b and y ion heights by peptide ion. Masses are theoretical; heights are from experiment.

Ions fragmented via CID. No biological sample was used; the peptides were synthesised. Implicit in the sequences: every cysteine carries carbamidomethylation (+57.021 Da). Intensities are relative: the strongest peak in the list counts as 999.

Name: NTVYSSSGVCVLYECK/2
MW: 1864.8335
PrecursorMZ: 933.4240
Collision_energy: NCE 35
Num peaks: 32
307.143 159 y2+
315.166 114 b3+
436.186 267 y3+
478.230 109 b4+
564.265 14 y9++
565.262 65 b5+
599.249 930 y4+
651.297 23 y11++
652.294 44 b6+
712.333 589 y5+
739.326 73 b7+
776.345 201 y13++
796.347 54 b8+
811.402 159 y6+
825.879 374 y14++
876.403 33 y15++
895.416 307 b9+
971.432 999 y7+
1055.446 70 b10+
1070.501 264 y8+
1127.522 720 y9+
1154.515 278 b11+
1214.554 501 y10+
1267.599 550 b12+
1301.586 391 y11+
1388.618 701 y12+
1430.662 330 b13+
1551.682 727 y13+
1559.705 184 b14+
1650.750 49 y14+
1719.735 56 b15+
1751.798 2 y15+

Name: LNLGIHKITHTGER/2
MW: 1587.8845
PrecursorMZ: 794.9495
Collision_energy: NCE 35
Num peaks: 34
228.134 44 b2+
304.162 18 y2+
341.218 21 b3+
361.183 109 y3+
398.240 100 b4+
407.214 50 y7++
445.285 41 b8++
462.231 154 y4+
471.262 44 y8++
511.324 36 b5+
539.791 83 y9++
564.338 251 b10++
596.333 103 y10++
599.290 297 y5+
614.862 35 b11++
624.844 153 y11++
643.372 27 b12++
648.383 470 b6+
681.386 504 y12++
700.337 841 y6+
707.894 58 b13++
738.408 272 y13++
776.478 993 b7+
813.421 896 y7+
889.562 263 b8+
941.516 732 y8+
990.609 88 b9+
1078.575 999 y9+
1127.668 85 b10+
1191.659 62 y10+
1228.716 29 b11+
1248.681 133 y11+
1361.765 7 y12+
1414.780 157 b13+

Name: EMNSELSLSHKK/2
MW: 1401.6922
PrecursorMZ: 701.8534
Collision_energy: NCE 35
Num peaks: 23
261.090 56 b2+
275.208 114 y2+
375.133 33 b3+
412.267 211 y3+
462.165 29 b4+
471.274 19 y8++
499.299 567 y4+
514.790 91 y9++
564.753 36 b10++
591.208 67 b5+
612.383 313 y5+
628.801 261 b11++
637.332 999 y11++
791.324 7 b7+
812.499 708 y7+
904.408 49 b8+
941.541 159 y8+
991.440 22 b9+
1028.573 256 y9+
1128.499 137 b10+
1142.616 187 y10+
1256.594 258 b11+
1273.657 12 y11+

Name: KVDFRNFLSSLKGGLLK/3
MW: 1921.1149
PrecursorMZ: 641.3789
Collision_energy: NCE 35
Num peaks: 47
187.144 2 y3++
228.171 26 b2+
244.166 9 y5++
260.197 35 y2+
308.213 15 y6++
323.687 7 b5++
343.198 94 b3+
373.281 19 y3+
380.709 26 b6++
408.271 29 y8++
430.302 26 y4+
451.787 86 y9++
454.243 38 b7++
487.324 202 y5+
490.266 12 b4+
508.329 32 y10++
510.785 140 b8++
554.301 77 b9++
581.863 22 y11++
597.817 102 b10++
615.419 230 y6+
646.367 32 b5+
654.359 113 b11++
716.935 32 y13++
718.406 149 b12++
728.503 106 y7+
746.917 28 b13++
760.410 42 b6+
775.428 86 b14++
790.470 995 y14++
815.535 130 y8+
831.970 206 b15++
847.983 934 y15++
888.512 915 b16++
897.517 999 y16++
902.567 427 y9+
907.478 33 b7+
1015.651 38 y10+
1020.562 70 b8+
1107.595 18 b9+
1162.719 8 y11+
1194.627 8 b10+
1276.762 5 y12+
1307.711 46 b11+
1432.863 1 y13+
1435.806 12 b12+
1549.849 5 b14+

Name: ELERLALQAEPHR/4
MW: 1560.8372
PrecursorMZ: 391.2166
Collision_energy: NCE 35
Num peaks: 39
104.731 1 y2+++
137.082 2 y3+++
175.119 28 y1+
180.096 1 y4+++
205.119 47 y3++
243.134 9 b2+
246.461 20 y6+++
269.640 14 y4++
284.156 166 y7+++
305.159 84 y5++
307.835 24 y8+++
312.178 263 y2+
321.184 2 b5++
345.530 13 y9+++
356.703 23 b6++
369.188 345 y6++
372.177 43 b3+
397.563 50 y10+++
409.231 64 y3+
413.245 4 b7++
425.730 999 y7++
440.577 39 y11+++
461.249 144 y8++
463.249 8 b12+++
477.274 17 b8++
478.272 13 y12+++
512.793 26 b9++
528.278 7 b4+
538.273 32 y4+
577.314 12 b10++
609.310 48 y5+
641.362 1 b5+
660.363 1 y11++
694.370 144 b12++
712.399 1 b6+
737.369 1 y6+
825.483 1 b7+
953.541 1 b8+
1024.579 1 b9+

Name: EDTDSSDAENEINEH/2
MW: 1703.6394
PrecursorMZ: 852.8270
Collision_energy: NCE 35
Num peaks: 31
245.077 3 b2+
285.119 31 y2+
346.124 20 b3+
399.162 577 y3+
461.151 57 b4+
478.209 3 y8++
512.246 522 y4+
548.183 72 b5+
579.239 5 y10++
635.216 70 b6+
641.289 316 y5+
680.268 54 y12++
730.792 338 y13++
750.242 201 b7+
755.332 999 y6+
788.306 40 y14++
821.280 234 b8+
884.374 729 y7+
950.322 248 b9+
955.412 599 y8+
1064.365 97 b10+
1070.438 541 y9+
1157.471 607 y10+
1193.408 170 b11+
1244.503 385 y11+
1306.492 312 b12+
1359.530 113 y12+
1420.535 57 b13+
1460.577 30 y13+
1549.577 46 b14+
1575.604 1 y14+

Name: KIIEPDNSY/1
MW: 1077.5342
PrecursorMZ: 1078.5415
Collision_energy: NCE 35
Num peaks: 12
355.270 10 b3+
383.156 15 y3+
484.313 186 b4+
498.183 8 y4+
581.366 16 b5+
595.236 999 y5+
696.393 349 b6+
724.278 109 y6+
810.436 133 b7+
837.362 62 y7+
897.468 219 b8+
950.447 42 y8+

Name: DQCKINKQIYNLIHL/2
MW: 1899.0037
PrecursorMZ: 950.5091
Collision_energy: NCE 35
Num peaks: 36
269.161 35 y2+
382.245 33 y3+
404.123 16 b3+
443.263 20 y7++
444.224 7 b7++
495.329 28 y4+
507.293 8 y8++
508.253 6 b8++
532.218 31 b4+
571.340 35 y9++
609.372 45 y5+
628.362 42 y10++
645.302 368 b5+
646.327 53 b10++
703.348 22 b11++
759.345 74 b6+
759.890 74 b12++
772.435 127 y6+
816.432 102 b13++
828.966 163 y13++
884.962 999 b14++
885.519 319 y7+
887.440 136 b7+
892.996 548 y14++
1013.578 85 y8+
1015.499 53 b8+
1128.583 65 b9+
1141.673 73 y9+
1255.716 111 y10+
1291.646 41 b10+
1368.800 53 y11+
1405.689 24 b11+
1496.895 10 y12+
1518.773 44 b12+
1631.857 213 b13+
1656.925 8 y13+

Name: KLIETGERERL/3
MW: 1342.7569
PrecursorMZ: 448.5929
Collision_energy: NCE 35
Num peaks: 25
132.102 1 y1+
209.126 1 y3++
242.186 8 b2+
287.177 15 y4++
288.203 11 y2+
293.184 1 b5++
351.698 1 y5++
355.270 3 b3+
380.209 5 y6++
386.216 1 b7++
417.246 4 y3+
430.733 135 y7++
464.267 1 b8++
484.313 10 b4+
495.254 102 y8++
528.788 4 b9++
551.796 460 y9++
573.347 3 y4+
585.361 1 b5+
608.338 999 y10++
642.382 1 b6+
702.389 1 y5+
759.411 1 y6+
771.425 2 b7+
989.501 1 y8+

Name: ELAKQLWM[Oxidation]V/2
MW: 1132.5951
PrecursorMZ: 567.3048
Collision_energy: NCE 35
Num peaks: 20
243.134 80 b2+
265.122 746 y2+
285.666 2 b5++
314.171 43 b3+
342.208 4 b6++
435.248 63 b7++
442.266 32 b4+
446.241 50 y7++
451.201 999 y3+
502.784 284 y8++
508.765 820 b8++
564.285 1 y4+
570.325 6 b5+
683.409 357 b6+
692.344 186 y5+
820.439 198 y6+
869.488 523 b7+
891.476 234 y7+
1004.560 3 y8+
1016.523 46 b8+

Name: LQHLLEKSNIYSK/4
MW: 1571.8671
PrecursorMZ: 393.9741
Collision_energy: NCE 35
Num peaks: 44
147.113 122 y1+
190.108 32 b3++
199.108 142 y3++
234.145 255 y2+
242.150 74 b2+
246.650 32 b4++
255.650 45 y4++
280.492 88 y7+++
288.176 11 b7+++
303.192 96 b5++
312.671 19 y5++
317.187 7 b8+++
323.506 9 y8+++
355.201 26 b9+++
356.187 46 y6++
361.201 136 y9+++
367.713 37 b6++
379.209 497 b3+
397.208 73 y3+
420.235 150 y7++
431.761 33 b7++
444.582 809 y11+++
447.250 102 b11+++
476.261 768 b12+++
484.756 462 y8++
487.268 911 y12+++
492.293 177 b4+
510.292 169 y4+
532.298 434 b9++
541.298 999 y9++
588.840 514 b10++
597.840 375 y10++
605.377 76 b5+
624.335 33 y5+
666.370 25 y11++
670.372 53 b11++
711.367 112 y6+
734.420 85 b6+
839.462 20 y7+
862.515 3 b7+
949.547 2 b8+
968.505 2 y8+
1063.589 6 b9+
1176.674 2 b10+

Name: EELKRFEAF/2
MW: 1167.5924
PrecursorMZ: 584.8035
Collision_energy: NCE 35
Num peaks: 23
166.086 39 y1+
237.123 130 y2+
259.092 113 b2+
328.690 7 b5++
335.171 2 y5++
366.166 15 y3+
372.177 21 b3+
399.219 50 y6++
402.224 30 b6++
455.761 999 y7++
466.745 146 b7++
500.271 10 b4+
502.264 491 b8++
513.234 36 y4+
520.282 219 y8++
656.373 88 b5+
669.336 380 y5+
797.430 237 y6+
803.441 52 b6+
910.515 170 y7+
932.484 100 b7+
1003.521 54 b8+
1039.557 4 y8+

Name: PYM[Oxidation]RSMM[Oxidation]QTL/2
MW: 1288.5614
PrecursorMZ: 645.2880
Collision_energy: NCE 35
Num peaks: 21
233.150 129 y2+
261.123 76 b2+
326.150 28 b5++
361.208 45 y3+
408.159 79 b3+
465.188 69 b7++
508.244 82 y4+
515.230 192 y8++
529.217 545 b8++
564.260 110 b4+
579.741 999 b9++
596.762 107 y9++
651.292 15 b5+
726.316 29 y6+
782.332 171 b6+
882.417 80 y7+
929.368 248 b7+
1029.453 183 y8+
1057.426 103 b8+
1158.474 12 b9+
1192.516 22 y9+

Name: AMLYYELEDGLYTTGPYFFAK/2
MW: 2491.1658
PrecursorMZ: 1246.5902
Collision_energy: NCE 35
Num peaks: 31
365.218 46 y3+
479.232 22 b4+
512.287 65 y4+
642.296 18 b5+
654.337 32 y11++
675.350 31 y5+
740.361 5 y13++
771.338 97 b6+
772.403 338 y6+
829.424 920 y7+
884.422 103 b7+
930.472 482 y8+
1013.465 197 b8+
1031.520 999 y9+
1128.492 207 b9+
1145.551 26 y19++
1185.513 195 b10+
1194.583 970 y10+
1298.597 562 b11+
1307.667 113 y11+
1364.688 348 y12+
1461.661 638 b12+
1479.715 260 y13+
1562.708 176 b13+
1608.758 185 y14+
1663.756 180 b14+
1720.777 84 b15+
1721.842 157 y15+
1817.830 19 b16+
1850.885 63 y16+
1980.894 40 b17+